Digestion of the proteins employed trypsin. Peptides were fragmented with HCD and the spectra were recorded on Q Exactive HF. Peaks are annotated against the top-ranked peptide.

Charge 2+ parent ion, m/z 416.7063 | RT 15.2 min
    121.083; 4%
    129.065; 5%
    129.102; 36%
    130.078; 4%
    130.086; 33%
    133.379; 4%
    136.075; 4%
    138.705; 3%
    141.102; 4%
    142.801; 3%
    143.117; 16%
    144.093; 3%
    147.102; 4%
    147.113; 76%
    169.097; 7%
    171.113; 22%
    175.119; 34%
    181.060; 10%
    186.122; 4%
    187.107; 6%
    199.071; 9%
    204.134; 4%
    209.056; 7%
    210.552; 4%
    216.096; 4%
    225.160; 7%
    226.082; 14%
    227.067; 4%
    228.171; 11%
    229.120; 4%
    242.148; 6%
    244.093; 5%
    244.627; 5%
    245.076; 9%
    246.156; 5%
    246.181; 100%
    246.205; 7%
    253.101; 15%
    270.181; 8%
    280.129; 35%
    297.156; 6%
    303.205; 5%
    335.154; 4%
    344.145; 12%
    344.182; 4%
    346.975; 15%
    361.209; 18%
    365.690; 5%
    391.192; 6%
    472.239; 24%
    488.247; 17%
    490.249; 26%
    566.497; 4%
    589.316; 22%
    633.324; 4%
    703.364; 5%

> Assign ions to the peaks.
y1 = 147.113; y2 = 246.181; y3 = 361.209; y4 = 490.249; y5 = 589.316; y6 = 703.364; b2 = 244.093; y1-H2O = 129.102; y1-NH3 = 130.086; y2-H2O = 228.171; y3-NH3 = 344.182; y4-H2O = 472.239; b2-H2O = 226.082; b2-NH3 = 227.067; a2 = 216.096; int(VE) = 229.120; int(ED) = 245.076; int(VED) = 344.145

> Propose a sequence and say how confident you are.
* ENVEDVK, probability 99%

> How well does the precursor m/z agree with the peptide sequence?
m/z calculated: 416.7060. Resulting error: +0.8 ppm.

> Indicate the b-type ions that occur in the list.
b2.

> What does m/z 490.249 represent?
The signal at m/z 490.249 is annotated y4: the last 4 residues (EDVK), charge 1+.